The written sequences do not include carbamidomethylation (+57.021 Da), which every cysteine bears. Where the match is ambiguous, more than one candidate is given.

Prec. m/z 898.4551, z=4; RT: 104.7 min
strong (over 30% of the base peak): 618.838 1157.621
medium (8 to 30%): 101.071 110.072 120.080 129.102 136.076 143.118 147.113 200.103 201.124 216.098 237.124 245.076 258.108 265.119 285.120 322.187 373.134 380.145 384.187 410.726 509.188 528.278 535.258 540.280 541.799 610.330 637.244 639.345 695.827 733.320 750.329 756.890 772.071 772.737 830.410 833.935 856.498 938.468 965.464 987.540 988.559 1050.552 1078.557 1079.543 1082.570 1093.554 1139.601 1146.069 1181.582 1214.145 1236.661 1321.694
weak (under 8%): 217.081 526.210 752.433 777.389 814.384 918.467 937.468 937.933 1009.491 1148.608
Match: TYDEQIAQSQIPQDIRPEELPGPEALTRPGNK
Posterior probability: 90%
Modified residues: none
Error: -2.8 ppm
Intensity explained: 58%
Bonds covered: 14 of 31
From protein: PFU domain-containing protein (DPMN_057134, A0A9D4HVR4)
Measured neutral mass: 3589.791 Da
Peak annotations: Q immonium (101.071), y1-H2O (129.102), Y immonium (136.076), y1 (147.113), internal-AQ (200.103), internal-QS (216.098), internal-DE-CO (217.081), a2 (237.124), internal-DE (245.076), internal-EQ (258.108), b2 (265.119), internal-DEQ (373.134), b3 (380.145), b4 (509.188), y10²⁺ (541.799), y12-NH3²⁺ (610.330), y12²⁺ (618.838), b5 (637.244), b6 (750.329), y21³⁺ (772.071), y8 (856.498), y18²⁺ (987.540), y11 (1139.601), y21-H2O²⁺ (1148.608), y21²⁺ (1157.621), y22²⁺ (1214.145), y12 (1236.661), y24²⁺ (1321.694)

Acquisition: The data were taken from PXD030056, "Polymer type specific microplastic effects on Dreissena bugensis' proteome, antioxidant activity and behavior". Organism of origin: Dreissena rostriformis bugensis. Sample conditions: material: digestive gland. Protease: trypsin. The peptides were measured on Q Exactive HF-X.